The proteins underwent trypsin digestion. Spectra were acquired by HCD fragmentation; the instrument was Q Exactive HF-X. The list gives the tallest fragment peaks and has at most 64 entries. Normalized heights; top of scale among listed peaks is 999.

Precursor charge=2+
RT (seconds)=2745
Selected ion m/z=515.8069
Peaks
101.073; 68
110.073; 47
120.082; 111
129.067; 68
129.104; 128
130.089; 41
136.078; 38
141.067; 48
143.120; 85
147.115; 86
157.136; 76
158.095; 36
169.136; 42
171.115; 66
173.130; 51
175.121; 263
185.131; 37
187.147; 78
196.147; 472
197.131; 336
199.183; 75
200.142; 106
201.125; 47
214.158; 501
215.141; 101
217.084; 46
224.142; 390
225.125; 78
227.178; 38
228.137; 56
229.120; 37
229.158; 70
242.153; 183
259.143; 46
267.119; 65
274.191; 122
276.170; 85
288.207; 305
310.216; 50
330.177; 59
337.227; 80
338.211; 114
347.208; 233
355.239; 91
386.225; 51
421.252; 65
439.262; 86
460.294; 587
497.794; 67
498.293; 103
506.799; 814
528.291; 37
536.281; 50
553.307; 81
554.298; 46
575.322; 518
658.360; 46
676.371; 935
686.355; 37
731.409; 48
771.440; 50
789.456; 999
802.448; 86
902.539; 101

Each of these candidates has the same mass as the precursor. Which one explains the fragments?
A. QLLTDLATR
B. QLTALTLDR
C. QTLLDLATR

It's A: QLLTDLATR. The matched b and y ions number 10 for A, 4 for B and 6 for C.

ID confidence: very high, 99%
Ions assigned: a1 at 101.073, internal LA-CO at 157.136, y1-NH3 at 158.095, y1 at 175.121, internal LA at 185.131, internal LT-CO at 187.147, internal LT-H2O at 197.131, internal LL-CO at 199.183, internal DL-CO at 201.125, a2 at 214.158, internal LT at 215.141, internal TD at 217.084, b2-H2O at 224.142, b2-NH3 at 225.125, internal LL at 227.178, internal DL at 229.120, b2 at 242.153, y2-NH3 at 259.143, y2 at 276.170, b3-H2O at 337.227, b3-NH3 at 338.211, y3 at 347.208, b3 at 355.239, y7-H2O++ at 386.225, b4-NH3 at 439.262, y4 at 460.294, precursor-H2O++ at 506.799, b5-H2O at 553.307, y5 at 575.322, y6-H2O at 658.360, y6 at 676.371, y7-H2O at 771.440, y7 at 789.456, y8 at 902.539